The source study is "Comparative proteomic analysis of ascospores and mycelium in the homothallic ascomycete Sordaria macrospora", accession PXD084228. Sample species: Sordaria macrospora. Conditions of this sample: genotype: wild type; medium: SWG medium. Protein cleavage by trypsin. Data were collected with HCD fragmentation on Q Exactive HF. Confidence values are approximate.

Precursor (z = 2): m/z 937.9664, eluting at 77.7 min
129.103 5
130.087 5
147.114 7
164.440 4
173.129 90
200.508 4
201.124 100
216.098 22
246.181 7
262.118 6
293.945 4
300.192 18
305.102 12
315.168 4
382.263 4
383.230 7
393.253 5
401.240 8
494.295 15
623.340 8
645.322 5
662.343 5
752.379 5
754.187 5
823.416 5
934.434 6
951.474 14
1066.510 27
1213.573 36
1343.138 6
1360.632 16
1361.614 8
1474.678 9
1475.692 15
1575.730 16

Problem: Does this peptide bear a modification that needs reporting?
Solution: No modification to report.

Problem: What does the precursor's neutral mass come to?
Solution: The neutral mass is 1873.918 Da, from (m/z − 1.00728) × 2.

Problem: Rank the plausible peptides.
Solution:
- SLVTNFFDQAEETFVK, probability 0.99

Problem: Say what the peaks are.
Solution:
  129.103 y1-H2O
  130.087 y1-NH3
  147.114 y1
  173.129 a2
  201.124 b2
  216.098 int. TN
  246.181 y2
  262.118 int. NF
  300.192 b3
  315.168 int. VTN
  383.230 b4-H2O
  393.253 y3
  401.240 b4
  494.295 y4
  623.340 y5
  645.322 b6-NH3
  662.343 b6
  752.379 y6
  823.416 y7
  934.434 y8-NH3
  951.474 y8
  1066.510 y9
  1213.573 y10
  1360.632 y11
  1474.678 y12
  1475.692 y12 iso1
  1575.730 y13

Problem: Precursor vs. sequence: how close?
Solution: theoretical_mz=937.9622; error=+4.5 ppm.